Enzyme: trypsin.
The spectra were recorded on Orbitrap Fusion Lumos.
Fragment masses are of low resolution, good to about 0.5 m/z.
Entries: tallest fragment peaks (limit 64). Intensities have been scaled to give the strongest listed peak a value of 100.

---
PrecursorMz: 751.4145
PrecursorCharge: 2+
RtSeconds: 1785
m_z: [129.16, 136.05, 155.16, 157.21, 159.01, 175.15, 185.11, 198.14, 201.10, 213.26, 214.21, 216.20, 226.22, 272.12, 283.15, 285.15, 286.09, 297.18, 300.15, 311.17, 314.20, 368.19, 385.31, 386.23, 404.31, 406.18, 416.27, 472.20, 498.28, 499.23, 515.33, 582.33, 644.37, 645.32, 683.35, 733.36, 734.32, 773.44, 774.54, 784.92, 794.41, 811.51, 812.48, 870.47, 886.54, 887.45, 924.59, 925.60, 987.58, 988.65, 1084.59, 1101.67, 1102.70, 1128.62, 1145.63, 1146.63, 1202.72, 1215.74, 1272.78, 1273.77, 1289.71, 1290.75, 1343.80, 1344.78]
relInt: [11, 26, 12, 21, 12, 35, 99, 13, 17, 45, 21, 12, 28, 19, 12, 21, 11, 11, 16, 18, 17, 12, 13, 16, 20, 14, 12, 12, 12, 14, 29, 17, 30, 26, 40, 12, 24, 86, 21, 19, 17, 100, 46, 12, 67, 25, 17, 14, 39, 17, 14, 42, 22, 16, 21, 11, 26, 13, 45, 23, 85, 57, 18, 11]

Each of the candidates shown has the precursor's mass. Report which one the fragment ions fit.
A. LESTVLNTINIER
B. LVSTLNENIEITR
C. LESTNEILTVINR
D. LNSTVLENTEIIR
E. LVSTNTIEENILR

Answer: E
The matched b and y ions number 2 for A, 8 for B, 1 for C, 5 for D and 12 for E.

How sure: very strong
Peak labels:
- 175.15: y1
- 644.37: y5
- 773.44: y6
- 886.54: y7
- 987.58: y8
- 1101.67: y9
- 1202.72: y10
- 1289.71: y11
- 213.26: b2
- 300.15: b3
- 157.21: y1-18
- 498.28: b5-17
- 185.11: a2
- 515.33: b5 or y4
- 1084.59: b10-17 or y9-17
- 774.54: y6+i
- 887.45: y7+i
- 988.65: y8+i
- 1102.70: y9+i
- 1290.75: y11+i